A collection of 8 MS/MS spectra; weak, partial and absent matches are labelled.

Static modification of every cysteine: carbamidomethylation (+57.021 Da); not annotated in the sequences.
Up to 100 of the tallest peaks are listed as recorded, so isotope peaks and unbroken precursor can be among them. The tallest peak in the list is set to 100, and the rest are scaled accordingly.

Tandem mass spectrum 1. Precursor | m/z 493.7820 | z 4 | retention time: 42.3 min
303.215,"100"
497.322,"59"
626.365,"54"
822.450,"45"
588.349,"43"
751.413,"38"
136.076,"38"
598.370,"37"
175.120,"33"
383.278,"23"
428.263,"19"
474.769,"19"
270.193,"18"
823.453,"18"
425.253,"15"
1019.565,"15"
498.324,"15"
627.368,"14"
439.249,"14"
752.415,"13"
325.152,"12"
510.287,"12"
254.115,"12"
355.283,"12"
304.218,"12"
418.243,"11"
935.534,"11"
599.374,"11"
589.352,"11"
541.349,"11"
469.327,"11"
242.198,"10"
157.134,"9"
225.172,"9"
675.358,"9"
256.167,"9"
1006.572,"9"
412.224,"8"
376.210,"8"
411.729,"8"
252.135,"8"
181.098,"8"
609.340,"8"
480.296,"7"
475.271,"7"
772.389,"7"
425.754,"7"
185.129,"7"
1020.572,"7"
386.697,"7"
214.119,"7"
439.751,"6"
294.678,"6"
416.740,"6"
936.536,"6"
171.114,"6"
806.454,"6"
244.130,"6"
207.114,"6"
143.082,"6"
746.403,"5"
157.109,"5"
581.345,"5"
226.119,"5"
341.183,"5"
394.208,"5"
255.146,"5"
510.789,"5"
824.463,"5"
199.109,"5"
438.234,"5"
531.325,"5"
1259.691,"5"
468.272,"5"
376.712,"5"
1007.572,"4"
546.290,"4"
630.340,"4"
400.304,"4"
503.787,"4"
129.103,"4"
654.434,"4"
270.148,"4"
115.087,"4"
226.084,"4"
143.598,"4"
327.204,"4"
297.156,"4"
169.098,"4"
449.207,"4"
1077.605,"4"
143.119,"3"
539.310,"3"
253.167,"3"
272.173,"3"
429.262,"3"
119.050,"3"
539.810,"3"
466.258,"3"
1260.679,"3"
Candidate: RIINEPTAAAIAYGLDKR (confidence 99%)
Modifications: none; Precursor mass error: +4.4 ppm; Residues whose order the peaks leave open: R1-I2, P6-A8
Assignments: 115.087 -> internal AA-CO | 136.076 -> imm Y | 143.082 -> internal AA | 143.119 -> internal GL-CO | 143.598 -> y2-NH3²⁺ | 157.109 -> y1-H2O | 157.134 -> internal AI-CO | 171.114 -> internal GL | 175.120 -> y1 | 181.098 -> internal PT-H2O | 185.129 -> internal AI | 199.109 -> internal PT | 214.119 -> internal AAA | 242.198 -> a2 | 244.130 -> internal DK | 252.135 -> internal PTA-H2O | 253.167 -> b2-NH3 | 256.167 -> internal AAI | 270.148 -> internal PTA | 270.193 -> b2 | 294.678 -> y5²⁺ | 303.215 -> y2 | 304.218 -> y2 iso1 | 327.204 -> internal AAAI | 341.183 -> internal PTAA | 355.283 -> a3 | 376.210 -> y6²⁺ | 376.712 -> y6²⁺ iso1 | 383.278 -> b3 | 411.729 -> y7²⁺ | 412.224 -> internal PTAAA | 418.243 -> y3 | 439.249 -> b8-H2O²⁺ | 439.751 -> b8-H2O²⁺ iso1 | 449.207 -> internal YGLD | 468.272 -> y8²⁺ | 469.327 -> a4 | 474.769 -> b9-H2O²⁺ | 475.271 -> b9-H2O²⁺ iso1 | 480.296 -> b4-NH3 | 497.322 -> b4 | 498.324 -> b4 iso1 | 503.787 -> y9²⁺ | 510.287 -> b10-H2O²⁺ | 510.789 -> b10-H2O²⁺ iso1 | 531.325 -> y4 | 539.310 -> y10²⁺ | 539.810 -> y10²⁺ iso1 | 588.349 -> y5 | 589.352 -> y5 iso1 | 598.370 -> a5 | 599.374 -> a5 iso1 | 609.340 -> b5-NH3 | 626.365 -> b5 | 627.368 -> b5 iso1 | 751.413 -> y6 | 752.415 -> y6 iso1 | 806.454 -> b7-H2O | 822.450 -> y7 | 823.453 -> y7 iso1 | 824.463 -> y7 iso2 | 935.534 -> y8 | 936.536 -> y8 iso1 | 1006.572 -> y9 | 1007.572 -> y9 iso1 | 1019.565 -> b10-H2O | 1020.572 -> b10-H2O iso1 | 1077.605 -> y10

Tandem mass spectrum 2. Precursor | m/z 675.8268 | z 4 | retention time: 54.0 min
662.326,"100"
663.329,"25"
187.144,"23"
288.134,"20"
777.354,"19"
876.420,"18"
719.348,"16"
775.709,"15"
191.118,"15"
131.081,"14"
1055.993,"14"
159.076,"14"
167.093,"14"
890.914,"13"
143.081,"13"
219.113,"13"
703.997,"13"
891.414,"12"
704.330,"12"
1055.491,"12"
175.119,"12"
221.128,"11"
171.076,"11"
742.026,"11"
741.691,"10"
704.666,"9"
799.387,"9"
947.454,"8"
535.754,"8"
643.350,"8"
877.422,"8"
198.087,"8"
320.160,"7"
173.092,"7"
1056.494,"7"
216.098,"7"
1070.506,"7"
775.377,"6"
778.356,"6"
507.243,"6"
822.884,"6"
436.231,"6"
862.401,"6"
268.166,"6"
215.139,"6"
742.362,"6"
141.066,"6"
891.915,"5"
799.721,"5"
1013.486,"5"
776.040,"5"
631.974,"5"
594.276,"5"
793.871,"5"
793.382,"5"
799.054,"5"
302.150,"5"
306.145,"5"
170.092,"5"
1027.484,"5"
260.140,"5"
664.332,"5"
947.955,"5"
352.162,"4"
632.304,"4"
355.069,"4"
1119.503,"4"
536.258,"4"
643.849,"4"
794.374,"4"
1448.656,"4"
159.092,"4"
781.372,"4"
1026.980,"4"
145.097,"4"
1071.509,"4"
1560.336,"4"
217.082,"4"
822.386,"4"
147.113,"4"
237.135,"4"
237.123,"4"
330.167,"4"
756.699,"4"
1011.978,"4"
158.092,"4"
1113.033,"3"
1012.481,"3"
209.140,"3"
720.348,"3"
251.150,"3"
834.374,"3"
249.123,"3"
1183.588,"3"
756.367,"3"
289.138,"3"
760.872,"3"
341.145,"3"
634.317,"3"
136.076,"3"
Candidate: GTFATLSELHCDKLHVDPEN[Deamidated]FRL (confidence 85%)
Modifications: deamidation on N20; Precursor mass error: -8.6 ppm; Residues whose order the peaks leave open: G1-T2, C11-L23
Assignments: 131.081 -> a2 | 141.066 -> b2-H2O | 159.076 -> b2 | 288.134 -> b3-H2O | 289.138 -> b3-H2O iso1 | 306.145 -> b3 | 594.276 -> y14³⁺ | 631.974 -> y15³⁺ | 632.304 -> y15³⁺ iso1 | 703.997 -> y17³⁺ | 704.330 -> y17³⁺ iso1 | 704.666 -> y17³⁺ iso2 | 741.691 -> y18³⁺ | 742.026 -> y18³⁺ iso1 | 742.362 -> y18³⁺ iso2 | 775.377 -> y19³⁺ | 775.709 -> y19³⁺ iso1 | 776.040 -> y19³⁺ iso2 | 799.054 -> y20³⁺ | 799.387 -> y20³⁺ iso1 | 799.721 -> y20³⁺ iso2 | 822.386 -> y13²⁺ | 822.884 -> y13²⁺ iso1 | 890.914 -> y14²⁺ | 891.414 -> y14²⁺ iso1 | 891.915 -> y14²⁺ iso2 | 947.454 -> y15²⁺ | 947.955 -> y15²⁺ iso1 | 1011.978 -> y16²⁺ | 1012.481 -> y16²⁺ iso1 | 1055.491 -> y17²⁺ | 1055.993 -> y17²⁺ iso1 | 1056.494 -> y17²⁺ iso2

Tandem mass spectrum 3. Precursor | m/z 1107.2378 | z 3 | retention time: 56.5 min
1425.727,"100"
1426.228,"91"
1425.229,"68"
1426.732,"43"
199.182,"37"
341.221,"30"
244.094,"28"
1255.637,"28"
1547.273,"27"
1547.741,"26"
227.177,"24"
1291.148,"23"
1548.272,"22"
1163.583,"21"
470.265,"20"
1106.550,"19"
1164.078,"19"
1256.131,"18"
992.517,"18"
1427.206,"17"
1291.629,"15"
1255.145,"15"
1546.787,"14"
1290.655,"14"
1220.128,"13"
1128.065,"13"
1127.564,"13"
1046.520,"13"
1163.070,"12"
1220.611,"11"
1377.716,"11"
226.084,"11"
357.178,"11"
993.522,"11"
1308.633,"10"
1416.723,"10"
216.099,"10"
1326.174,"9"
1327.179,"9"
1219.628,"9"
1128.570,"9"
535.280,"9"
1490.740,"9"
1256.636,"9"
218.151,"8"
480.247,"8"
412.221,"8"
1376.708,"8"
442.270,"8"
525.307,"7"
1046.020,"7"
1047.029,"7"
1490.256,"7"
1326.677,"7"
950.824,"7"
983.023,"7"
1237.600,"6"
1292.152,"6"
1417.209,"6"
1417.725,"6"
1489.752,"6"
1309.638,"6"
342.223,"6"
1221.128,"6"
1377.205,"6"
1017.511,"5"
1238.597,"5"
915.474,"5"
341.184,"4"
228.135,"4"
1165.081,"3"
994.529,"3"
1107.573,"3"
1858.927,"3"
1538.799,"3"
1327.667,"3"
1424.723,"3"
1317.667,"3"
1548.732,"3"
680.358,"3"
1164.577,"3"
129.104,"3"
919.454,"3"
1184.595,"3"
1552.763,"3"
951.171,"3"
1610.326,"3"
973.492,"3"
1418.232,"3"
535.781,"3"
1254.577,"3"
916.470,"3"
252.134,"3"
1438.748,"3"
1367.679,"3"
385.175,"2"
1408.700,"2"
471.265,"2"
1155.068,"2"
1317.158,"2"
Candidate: IINEPTAAAIAYGLDKKGCAGGEKNVLIFDLG at M+1 (confidence 90%)
Modifications: only the fixed ones; Residues whose order the peaks leave open: L14-G32
Assignments: 199.182 -> a2 | 227.177 -> b2 | 341.221 -> b3 | 342.223 -> b3 iso1 | 470.265 -> b4 | 471.265 -> b4 iso1 | 1017.511 -> y19²⁺ | 1046.020 -> y20²⁺ | 1046.520 -> y20²⁺ iso1 | 1047.029 -> y20²⁺ iso2 | 1127.564 -> y21²⁺ | 1128.065 -> y21²⁺ iso1 | 1128.570 -> y21²⁺ iso2 | 1163.070 -> y22²⁺ | 1219.628 -> y23²⁺ | 1220.128 -> y23²⁺ iso1 | 1255.145 -> y24²⁺ | 1255.637 -> y24²⁺ iso1 | 1256.131 -> y24²⁺ iso2 | 1256.636 -> y24²⁺ iso3 | 1290.655 -> y25²⁺ | 1291.148 -> y25²⁺ iso1 | 1326.174 -> y26²⁺ | 1326.677 -> y26²⁺ iso1 | 1327.179 -> y26²⁺ iso2 | 1367.679 -> y27-H2O²⁺ | 1376.708 -> y27²⁺ | 1377.205 -> y27²⁺ iso1 | 1377.716 -> y27²⁺ iso2 | 1416.723 -> y28-NH3²⁺ | 1425.229 -> y28²⁺ | 1425.727 -> y28²⁺ iso1 | 1426.228 -> y28²⁺ iso2 | 1426.732 -> y28²⁺ iso3 | 1489.752 -> y29²⁺ | 1490.256 -> y29²⁺ iso1 | 1546.787 -> y30²⁺

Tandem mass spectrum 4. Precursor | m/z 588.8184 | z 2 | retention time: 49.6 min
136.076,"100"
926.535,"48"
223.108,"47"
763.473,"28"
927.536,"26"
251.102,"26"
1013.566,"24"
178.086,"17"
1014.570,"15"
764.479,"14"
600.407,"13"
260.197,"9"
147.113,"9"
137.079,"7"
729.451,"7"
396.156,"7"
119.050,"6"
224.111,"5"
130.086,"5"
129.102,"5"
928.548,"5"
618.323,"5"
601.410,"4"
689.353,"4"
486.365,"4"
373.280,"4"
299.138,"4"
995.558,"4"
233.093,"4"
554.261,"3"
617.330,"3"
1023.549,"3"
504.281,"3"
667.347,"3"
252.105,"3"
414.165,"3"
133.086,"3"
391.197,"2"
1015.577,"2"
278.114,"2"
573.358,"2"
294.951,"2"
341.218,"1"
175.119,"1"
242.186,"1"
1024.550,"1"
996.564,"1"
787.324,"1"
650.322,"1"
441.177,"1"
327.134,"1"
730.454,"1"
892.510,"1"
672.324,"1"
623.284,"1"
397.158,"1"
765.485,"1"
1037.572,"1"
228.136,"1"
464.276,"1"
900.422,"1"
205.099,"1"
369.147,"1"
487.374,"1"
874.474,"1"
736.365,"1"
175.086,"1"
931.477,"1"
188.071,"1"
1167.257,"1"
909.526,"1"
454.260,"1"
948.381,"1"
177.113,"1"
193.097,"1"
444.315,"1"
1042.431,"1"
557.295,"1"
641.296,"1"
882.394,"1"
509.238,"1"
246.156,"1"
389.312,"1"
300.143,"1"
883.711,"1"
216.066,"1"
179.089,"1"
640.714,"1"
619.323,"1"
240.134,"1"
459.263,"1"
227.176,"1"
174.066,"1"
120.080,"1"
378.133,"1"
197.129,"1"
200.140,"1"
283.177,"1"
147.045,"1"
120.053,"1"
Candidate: YSYYNLILK (confidence 99%)
Modifications: none; Precursor mass error: -0.4 ppm; Residues whose order the peaks leave open: none
Assignments: 129.102 -> y1-H2O | 130.086 -> y1-NH3 | 136.076 -> imm Y | 137.079 -> imm Y iso1 | 147.113 -> y1 | 200.140 -> internal NL-CO | 223.108 -> a2 | 224.111 -> a2 iso1 | 227.176 -> internal LI | 228.136 -> internal NL | 233.093 -> b2-H2O | 242.186 -> y2-H2O | 251.102 -> b2 | 252.105 -> b2 iso1 | 260.197 -> y2 | 278.114 -> internal YN | 299.138 -> internal YY-CO | 300.143 -> internal YY-CO iso1 | 327.134 -> internal YY | 341.218 -> internal NLI | 373.280 -> y3 | 391.197 -> internal YNL | 396.156 -> b3-H2O | 397.158 -> b3-H2O iso1 | 414.165 -> b3 | 441.177 -> internal YYN | 486.365 -> y4 | 504.281 -> internal YNLI | 554.261 -> internal YYNL | 600.407 -> y5 | 601.410 -> y5 iso1 | 763.473 -> y6 | 764.479 -> y6 iso1 | 765.485 -> y6 iso2 | 787.324 -> b6-NH3 | 926.535 -> y7 | 927.536 -> y7 iso1 | 928.548 -> y7 iso2 | 995.558 -> y8-H2O | 996.564 -> y8-H2O iso1 | 1013.566 -> y8 | 1014.570 -> y8 iso1 | 1015.577 -> y8 iso2

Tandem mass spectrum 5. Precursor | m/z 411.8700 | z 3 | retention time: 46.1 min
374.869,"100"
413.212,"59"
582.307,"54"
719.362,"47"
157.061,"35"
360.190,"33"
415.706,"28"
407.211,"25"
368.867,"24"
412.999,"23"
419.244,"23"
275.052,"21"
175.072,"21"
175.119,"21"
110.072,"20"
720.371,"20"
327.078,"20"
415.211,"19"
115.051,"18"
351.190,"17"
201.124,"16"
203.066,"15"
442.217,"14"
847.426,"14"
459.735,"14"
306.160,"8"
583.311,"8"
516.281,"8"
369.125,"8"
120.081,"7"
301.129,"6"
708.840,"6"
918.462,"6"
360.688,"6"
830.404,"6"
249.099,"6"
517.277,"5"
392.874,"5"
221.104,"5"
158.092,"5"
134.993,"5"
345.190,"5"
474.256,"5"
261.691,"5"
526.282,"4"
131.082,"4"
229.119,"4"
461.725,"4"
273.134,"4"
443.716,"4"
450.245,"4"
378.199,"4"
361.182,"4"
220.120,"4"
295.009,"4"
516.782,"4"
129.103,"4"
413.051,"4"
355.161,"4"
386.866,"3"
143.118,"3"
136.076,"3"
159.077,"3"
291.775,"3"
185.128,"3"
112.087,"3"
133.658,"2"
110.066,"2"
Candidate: SDLAQHYLMR (confidence 90%)
Modifications: none; Precursor mass error: -7.3 ppm; Residues whose order the peaks leave open: S1-D2
Assignments: 110.072 -> imm H | 112.087 -> imm R-NH3 | 136.076 -> imm Y | 158.092 -> y1-NH3 | 175.072 -> a2 | 175.119 -> y1 | 185.128 -> internal LA | 201.124 -> internal DL-CO | 203.066 -> b2 | 229.119 -> internal DL | 273.134 -> internal HY-CO | 301.129 -> internal HY | 306.160 -> y2 | 360.190 -> y5²⁺ | 360.688 -> y5²⁺ iso1 | 415.706 -> y6-NH3²⁺ | 419.244 -> y3 | 450.245 -> internal LAQH | 459.735 -> y7²⁺ | 516.281 -> y8²⁺ | 516.782 -> y8²⁺ iso1 | 582.307 -> y4 | 583.311 -> y4 iso1 | 719.362 -> y5 | 720.371 -> y5 iso1 | 830.404 -> y6-NH3 | 847.426 -> y6 | 918.462 -> y7

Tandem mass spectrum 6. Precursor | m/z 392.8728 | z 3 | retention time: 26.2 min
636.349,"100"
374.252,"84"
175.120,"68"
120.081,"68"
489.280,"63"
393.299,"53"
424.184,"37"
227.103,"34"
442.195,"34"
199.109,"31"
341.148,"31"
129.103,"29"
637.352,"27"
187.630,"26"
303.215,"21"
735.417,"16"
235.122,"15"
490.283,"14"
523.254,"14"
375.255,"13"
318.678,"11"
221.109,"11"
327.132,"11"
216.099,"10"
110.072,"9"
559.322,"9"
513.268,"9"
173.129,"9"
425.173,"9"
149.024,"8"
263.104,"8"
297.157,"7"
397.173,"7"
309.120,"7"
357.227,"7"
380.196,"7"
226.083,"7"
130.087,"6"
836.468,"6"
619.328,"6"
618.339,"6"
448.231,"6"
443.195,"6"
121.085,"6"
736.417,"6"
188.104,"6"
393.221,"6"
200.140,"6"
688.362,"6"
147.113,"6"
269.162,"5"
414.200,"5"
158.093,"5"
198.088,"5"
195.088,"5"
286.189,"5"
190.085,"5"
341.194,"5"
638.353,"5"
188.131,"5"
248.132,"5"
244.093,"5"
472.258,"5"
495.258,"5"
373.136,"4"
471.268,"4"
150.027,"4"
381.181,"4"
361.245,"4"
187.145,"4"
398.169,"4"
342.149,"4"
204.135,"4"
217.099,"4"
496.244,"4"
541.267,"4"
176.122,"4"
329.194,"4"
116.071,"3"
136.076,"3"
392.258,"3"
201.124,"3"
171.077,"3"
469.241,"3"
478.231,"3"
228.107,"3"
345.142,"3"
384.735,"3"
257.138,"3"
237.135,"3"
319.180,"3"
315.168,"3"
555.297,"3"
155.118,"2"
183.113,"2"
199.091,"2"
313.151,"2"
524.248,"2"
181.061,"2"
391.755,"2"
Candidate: PENTVFDAKR (confidence 99%)
Modifications: none; Precursor mass error: +2.6 ppm; Residues whose order the peaks leave open: P1-E2
Assignments: 120.081 -> imm F | 121.085 -> imm F iso1 | 158.093 -> y1-NH3 | 173.129 -> internal TV-CO | 175.120 -> y1 | 176.122 -> y1 iso1 | 183.113 -> internal TV-H2O | 187.630 -> y3²⁺ | 188.104 -> internal NT-CO | 188.131 -> y3²⁺ iso1 | 198.088 -> internal NT-H2O | 199.091 -> internal NT-H2O iso1 | 199.109 -> a2 | 200.140 -> internal AK | 201.124 -> internal TV | 216.099 -> internal NT | 226.083 -> internal EN-H2O | 227.103 -> b2 | 228.107 -> b2 iso1 | 244.093 -> internal EN | 263.104 -> internal FD | 286.189 -> y2-NH3 | 297.157 -> internal NTV-H2O | 303.215 -> y2 | 313.151 -> a3 | 315.168 -> internal NTV | 318.678 -> y5²⁺ | 319.180 -> y5²⁺ iso1 | 327.132 -> internal ENT-H2O | 341.148 -> b3 | 342.149 -> b3 iso1 | 345.142 -> internal ENT | 357.227 -> y3-NH3 | 374.252 -> y3 | 375.255 -> y3 iso1 | 414.200 -> a4 | 424.184 -> b4-H2O | 425.173 -> b4-NH3 | 442.195 -> b4 | 443.195 -> b4 iso1 | 471.268 -> y4-H2O | 472.258 -> y4-NH3 | 489.280 -> y4 | 490.283 -> y4 iso1 | 513.268 -> a5 | 523.254 -> b5-H2O | 541.267 -> b5 | 618.339 -> y5-H2O | 619.328 -> y5-NH3 | 636.349 -> y5 | 637.352 -> y5 iso1 | 638.353 -> y5 iso2 | 735.417 -> y6 | 736.417 -> y6 iso1 | 836.468 -> y7

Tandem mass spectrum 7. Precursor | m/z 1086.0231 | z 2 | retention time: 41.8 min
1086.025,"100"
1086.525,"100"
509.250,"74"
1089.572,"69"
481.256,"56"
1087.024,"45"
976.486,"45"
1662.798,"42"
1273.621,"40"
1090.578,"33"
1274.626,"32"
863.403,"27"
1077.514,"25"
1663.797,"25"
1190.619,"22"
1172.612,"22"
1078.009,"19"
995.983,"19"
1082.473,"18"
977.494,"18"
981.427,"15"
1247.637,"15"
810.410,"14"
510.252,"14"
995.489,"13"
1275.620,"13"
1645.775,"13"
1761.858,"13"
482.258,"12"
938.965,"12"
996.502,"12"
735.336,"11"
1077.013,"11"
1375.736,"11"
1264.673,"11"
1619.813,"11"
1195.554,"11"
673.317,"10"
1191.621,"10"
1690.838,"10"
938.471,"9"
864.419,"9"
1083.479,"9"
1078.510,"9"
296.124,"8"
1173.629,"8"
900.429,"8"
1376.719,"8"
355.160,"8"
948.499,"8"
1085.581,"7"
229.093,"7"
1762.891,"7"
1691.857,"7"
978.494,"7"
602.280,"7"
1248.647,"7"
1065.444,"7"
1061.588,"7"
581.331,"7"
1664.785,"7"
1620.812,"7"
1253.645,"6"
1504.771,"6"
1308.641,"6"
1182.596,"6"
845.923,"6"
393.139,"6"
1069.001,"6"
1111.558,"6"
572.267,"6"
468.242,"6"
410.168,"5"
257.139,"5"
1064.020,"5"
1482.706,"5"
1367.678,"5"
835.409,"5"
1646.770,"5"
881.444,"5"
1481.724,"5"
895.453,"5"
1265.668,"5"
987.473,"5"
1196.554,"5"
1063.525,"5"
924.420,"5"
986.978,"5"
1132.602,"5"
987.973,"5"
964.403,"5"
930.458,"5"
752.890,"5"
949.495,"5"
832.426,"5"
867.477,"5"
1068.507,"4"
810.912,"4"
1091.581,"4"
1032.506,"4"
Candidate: [Gln->pyro-Glu]-QLFHPEQLITGKEDAANNY (confidence 70%); or [Gln->pyro-Glu]-QIFHPEQLITGKEDAANNY (confidence 25%)
Mass alone cannot separate the I and L versions.
Assignments for the first candidate: 229.093 -> internal NN | 296.124 -> y2 | 355.160 -> b3-NH3 | 393.139 -> y3-NH3 | 410.168 -> y3 | 468.242 -> internal PEQL | 481.256 -> a4 | 482.258 -> a4 iso1 | 509.250 -> b4 | 510.252 -> b4 iso1 | 581.331 -> internal PEQLI | 735.336 -> b6 | 752.890 -> b13²⁺ | 810.410 -> b14²⁺ | 810.912 -> b14²⁺ iso1 | 835.409 -> a7 | 845.923 -> b15²⁺ | 863.403 -> b7 | 881.444 -> b16²⁺ | 900.429 -> y16²⁺ | 938.471 -> b17²⁺ | 938.965 -> b17²⁺ iso1 | 948.499 -> a8 | 949.495 -> a8 iso1 | 964.403 -> y9-NH3 | 976.486 -> b8 | 977.494 -> b8 iso1 | 978.494 -> b8 iso2 | 981.427 -> y9 | 986.978 -> b18-NH3²⁺ | 987.473 -> b18-NH3²⁺ iso1 | 987.973 -> b18-NH3²⁺ iso2 | 995.489 -> b18²⁺ | 995.983 -> b18²⁺ iso1 | 1065.444 -> y10-NH3 | 1077.013 -> p-H2O²⁺ | 1077.514 -> p-NH3²⁺ | 1078.009 -> p-NH3²⁺ iso1 | 1078.510 -> p-NH3²⁺ iso2 | 1082.473 -> y10 | 1083.479 -> y10 iso1 | 1086.025 -> p²⁺ | 1086.525 -> p²⁺ iso1 | 1087.024 -> p²⁺ iso2 | 1089.572 -> b9 | 1090.578 -> b9 iso1 | 1091.581 -> b9 iso2 | 1172.612 -> b10-H2O | 1190.619 -> b10 | 1191.621 -> b10 iso1 | 1195.554 -> y11 | 1196.554 -> y11 iso1 | 1247.637 -> b11 | 1248.647 -> b11 iso1 | 1308.641 -> y12 | 1375.736 -> b12 | 1504.771 -> b13 | 1619.813 -> b14 | 1620.812 -> b14 iso1 | 1645.775 -> y15-NH3 | 1646.770 -> y15-NH3 iso1 | 1662.798 -> y15 | 1663.797 -> y15 iso1 | 1690.838 -> b15 | 1761.858 -> b16

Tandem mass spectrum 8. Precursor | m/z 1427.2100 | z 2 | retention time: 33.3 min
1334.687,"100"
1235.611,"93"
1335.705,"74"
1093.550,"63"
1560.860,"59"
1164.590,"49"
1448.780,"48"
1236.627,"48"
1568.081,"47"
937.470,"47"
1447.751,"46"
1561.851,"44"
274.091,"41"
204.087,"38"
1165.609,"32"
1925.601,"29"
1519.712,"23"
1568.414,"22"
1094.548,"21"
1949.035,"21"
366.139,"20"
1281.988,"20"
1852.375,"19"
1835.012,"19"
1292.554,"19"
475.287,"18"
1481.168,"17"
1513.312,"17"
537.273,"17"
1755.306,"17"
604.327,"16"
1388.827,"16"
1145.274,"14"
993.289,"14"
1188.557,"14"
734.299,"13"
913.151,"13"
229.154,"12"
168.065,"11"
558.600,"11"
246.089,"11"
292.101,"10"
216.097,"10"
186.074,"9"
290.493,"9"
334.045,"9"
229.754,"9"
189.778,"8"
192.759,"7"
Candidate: [Acetyl]-M[Oxidation]ITGTSQADCAVLIVAAGVGEFEAGISK (confidence 90%)
Modifications: acetylation on the N-terminus and oxidation on M1; Precursor mass error: +4.2 ppm; Residues whose order the peaks leave open: M1-V12, G18-V19, G20-F22, A24-K28
Assignments: 216.097 -> internal SQ | 475.287 -> y5 | 604.327 -> y6 | 937.470 -> y9 | 1093.550 -> y11 | 1094.548 -> y11 iso1 | 1164.590 -> y12 | 1235.611 -> y13 | 1334.687 -> y14 | 1447.751 -> y15 | 1519.712 -> b14 | 1560.860 -> y16 | 1561.851 -> y16 iso1

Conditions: In terms of species, the sample is from Homo sapiens. Fragmentation was done with HCD.